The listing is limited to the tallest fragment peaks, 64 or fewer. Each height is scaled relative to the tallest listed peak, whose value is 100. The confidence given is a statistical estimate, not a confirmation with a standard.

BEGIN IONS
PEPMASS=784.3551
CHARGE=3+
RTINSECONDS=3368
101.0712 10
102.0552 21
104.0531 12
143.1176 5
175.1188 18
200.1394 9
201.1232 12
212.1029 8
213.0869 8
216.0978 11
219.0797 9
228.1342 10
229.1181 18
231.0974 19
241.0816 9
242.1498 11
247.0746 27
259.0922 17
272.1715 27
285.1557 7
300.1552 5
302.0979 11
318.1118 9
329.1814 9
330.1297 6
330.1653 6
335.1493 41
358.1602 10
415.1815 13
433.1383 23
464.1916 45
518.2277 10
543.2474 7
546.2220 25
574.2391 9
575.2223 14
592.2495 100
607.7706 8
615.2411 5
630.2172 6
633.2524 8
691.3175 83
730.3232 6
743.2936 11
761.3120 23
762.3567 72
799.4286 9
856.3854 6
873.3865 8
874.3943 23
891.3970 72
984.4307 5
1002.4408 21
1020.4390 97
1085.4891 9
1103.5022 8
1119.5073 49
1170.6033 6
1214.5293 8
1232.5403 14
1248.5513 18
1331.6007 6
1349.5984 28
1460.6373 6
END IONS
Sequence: MDADLSQLQTEVEEAVQEC(cam)R
Match confidence: 0.99
Mass error: +0.8 ppm
Matched intensity: 90%
Bond coverage: 18 of 19
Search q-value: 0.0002
Source protein: Myosin-7 (MYH7, P12883)
Location: 1730-1749
Species: Homo sapiens
Observed mass: 2350.043 Da
What each peak is: 175.1188: y1; 335.1493: y2; 464.1916: y3; 592.2495: y4; 691.3175: y5; 762.3567: y6; 891.3970: y7; 1020.4390: y8; 1119.5073: y9; 1248.5513: y10; 1349.5984: y11; 247.0746: b2; 318.1118: b3; 433.1383: b4; 546.2220: b5; 633.2524: b6; 761.3120: b7; 874.3943: b8; 1103.5022: b10; 1232.5403: b11; 1331.6007: b12; 574.2391: y4-H2O; 575.2223: y4-NH3; 873.3865: y7-H2O; 730.3232: y12-H2O^2; 615.2411: b6-H2O; 856.3854: b8-H2O; 1085.4891: b10-H2O; 1214.5293: b11-H2O; 219.0797: a2; 518.2277: a5; 200.1394: int. VQ-CO; 201.1232: int. LS; 213.0869: int. TE-H2O; 216.0978: int. SQ; 228.1342: int. VQ; 229.1181: int. DL; 231.0974: int. TE; 241.0816: int. EE-H2O; 242.1498: int. QL; 259.0922: int. EE; 300.1552: int. ADL; 302.0979: int. DAD; 329.1814: int. LSQ; 330.1297: int. EEA; 330.1653: int. TEV; 358.1602: int. EVE; 415.1815: int. DADL; 101.0712: immonium Q; 102.0552: immonium E; 104.0531: immonium M

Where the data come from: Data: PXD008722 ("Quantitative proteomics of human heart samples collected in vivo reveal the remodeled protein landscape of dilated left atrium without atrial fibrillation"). Taxon: Homo sapiens. Sample conditions: material: right atrium biopsy; clinical group: mitral valve regurgitation; fraction: 1. Peptides were generated by digestion with trypsin. Fragment spectra were generated by HCD and measured on Q Exactive.